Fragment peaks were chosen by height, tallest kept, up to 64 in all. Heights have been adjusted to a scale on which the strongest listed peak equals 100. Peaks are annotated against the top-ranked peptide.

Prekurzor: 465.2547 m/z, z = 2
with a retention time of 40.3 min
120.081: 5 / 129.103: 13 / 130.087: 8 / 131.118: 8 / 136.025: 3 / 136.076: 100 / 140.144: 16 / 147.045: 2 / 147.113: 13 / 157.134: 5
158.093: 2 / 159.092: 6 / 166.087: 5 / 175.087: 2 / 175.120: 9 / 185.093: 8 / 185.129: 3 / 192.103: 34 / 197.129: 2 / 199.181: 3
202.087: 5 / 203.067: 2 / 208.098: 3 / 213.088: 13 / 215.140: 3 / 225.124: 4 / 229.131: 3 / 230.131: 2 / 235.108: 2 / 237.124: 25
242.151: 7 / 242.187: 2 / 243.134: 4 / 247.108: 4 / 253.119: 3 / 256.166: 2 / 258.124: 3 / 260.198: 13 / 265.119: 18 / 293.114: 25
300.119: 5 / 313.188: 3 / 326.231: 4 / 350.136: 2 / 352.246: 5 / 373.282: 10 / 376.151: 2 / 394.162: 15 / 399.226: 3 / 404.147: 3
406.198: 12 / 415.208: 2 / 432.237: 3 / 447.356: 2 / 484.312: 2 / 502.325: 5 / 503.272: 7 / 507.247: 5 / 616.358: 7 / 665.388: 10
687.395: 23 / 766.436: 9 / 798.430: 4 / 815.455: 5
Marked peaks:
147.11  y1
502.33  y4
665.39  y5
766.44  y6
265.12  b2
129.10  y1-H2O
130.09  y1-NH3
484.31  y4-H2O
247.11  b2-H2O
237.12  a2
136.08  Y immonium
Best candidate: YTYLLEK, 70% / YTYLELK, 25%
Measured neutral mass: 928.495 Da

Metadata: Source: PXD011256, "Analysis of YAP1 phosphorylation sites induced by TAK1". The sample was obtained from Homo sapiens. Sample details: strain: HEK293T; material: cells; genotype: Flag-YAP with HA-TAK1 overexpression; extract: anti-Flag immunoprecipitate (YAP). The enzyme used for digestion was trypsin. Recorded with HCD fragmentation (instrument: LTQ Orbitrap Elite).